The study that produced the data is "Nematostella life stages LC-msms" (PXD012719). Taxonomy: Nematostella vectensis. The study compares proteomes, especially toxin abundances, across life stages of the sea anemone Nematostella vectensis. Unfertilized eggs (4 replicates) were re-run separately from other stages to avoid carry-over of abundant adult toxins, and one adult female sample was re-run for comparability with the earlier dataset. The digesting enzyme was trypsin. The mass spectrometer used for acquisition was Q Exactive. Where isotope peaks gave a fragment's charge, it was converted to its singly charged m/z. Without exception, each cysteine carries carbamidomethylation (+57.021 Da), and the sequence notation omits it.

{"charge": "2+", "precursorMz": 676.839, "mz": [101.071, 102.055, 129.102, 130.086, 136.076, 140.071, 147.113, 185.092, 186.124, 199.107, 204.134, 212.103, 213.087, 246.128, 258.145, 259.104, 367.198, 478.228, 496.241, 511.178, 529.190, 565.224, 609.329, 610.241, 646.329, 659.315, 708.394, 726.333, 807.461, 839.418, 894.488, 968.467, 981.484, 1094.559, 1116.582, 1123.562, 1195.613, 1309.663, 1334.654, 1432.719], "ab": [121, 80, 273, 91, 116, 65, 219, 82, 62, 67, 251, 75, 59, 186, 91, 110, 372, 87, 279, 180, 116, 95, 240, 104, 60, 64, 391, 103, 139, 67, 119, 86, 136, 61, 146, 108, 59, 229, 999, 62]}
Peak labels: 147.113 -> y1+ +K | 204.134 -> y2+ +G | 367.198 -> y3+ +Y | 496.241 -> y4+ +E | 609.329 -> y5+ +I | 708.394 -> y6+ +V | 807.461 -> y7+ +V | 894.488 -> y8+ +S | 1123.562 -> y10+ +DN | 129.102 -> y1-H2O+ | 130.086 -> y1-NH3+ | 186.124 -> y2-H2O+ | 478.228 -> y4-H2O+ | 212.103 -> b2-H2O+ | 213.087 -> b2-NH3+ | 529.190 -> b5-NH3+ | 839.418 -> b8-H2O+ | 968.467 -> b9-H2O+ | 101.071 -> a1+ | 102.055 -> imm(E) | 136.076 -> imm(Y)
Best match: QTDNSVVIEYGK
Reliability: 99%
Modified residues: none
Molecular formula: C58H93N15O22
Intensity explained: 54%
Backbone bonds with an ion: 9 of 11
Protein match: MACPF domain-containing protein (NEMVEDRAFT_v1g196263, A7RF41)
Location: 780-791
Species: Nematostella vectensis
Precursor neutral mass: 1351.663 Da
Order not fixed by the main ion series: Q1-T2, D3-N4